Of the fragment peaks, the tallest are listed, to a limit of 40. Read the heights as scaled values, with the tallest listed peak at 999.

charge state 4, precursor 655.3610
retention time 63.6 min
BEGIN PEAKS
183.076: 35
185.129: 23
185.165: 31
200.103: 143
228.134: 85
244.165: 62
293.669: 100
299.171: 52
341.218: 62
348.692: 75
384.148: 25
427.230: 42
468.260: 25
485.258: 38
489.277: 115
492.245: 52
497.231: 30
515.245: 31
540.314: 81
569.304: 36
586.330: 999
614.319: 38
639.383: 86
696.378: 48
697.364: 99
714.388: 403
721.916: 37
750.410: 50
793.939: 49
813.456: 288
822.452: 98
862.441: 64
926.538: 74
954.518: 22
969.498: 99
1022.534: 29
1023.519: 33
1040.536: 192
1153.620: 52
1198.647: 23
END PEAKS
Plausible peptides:
1. IAWPPPAELGGSGSALEEGIKVSKPK | 0.90
Theoretical neutral mass: 2617.4116 Da; Precursor error: +1.3 ppm; Share of listed intensity explained: 46%; Backbone bonds with an ion: 7 of 25; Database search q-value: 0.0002; Protein: LIM domain and actin-binding protein 1 (Lima1, Q9ERG0); Taxon: Mus musculus; Precursor neutral mass: 2617.415 Da; Order not shown by the fragments: I1-A2, W3-P4, P5-E8, G11-S12, G13-K24, P25-K26
Peak annotations: b2+ = 185.129; LGG internal = 228.134; y2+ = 244.165; b4+ = 468.260; PPPAE internal = 492.245; y18+++ = 586.330; y14++ = 721.916; y16++ = 793.939; y17-H2O++ = 813.456; y17++ = 822.452; b8+ = 862.441; b21-NH3++ = 1022.534

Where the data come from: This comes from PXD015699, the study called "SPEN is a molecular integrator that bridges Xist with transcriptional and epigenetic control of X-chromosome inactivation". The material is from Mus musculus. Sample conditions: material: nuclear extract; extract: GFP-trap immunoprecipitate. Proteins were subjected to digestion with trypsin. Acquisition: HCD on Q Exactive HF-X.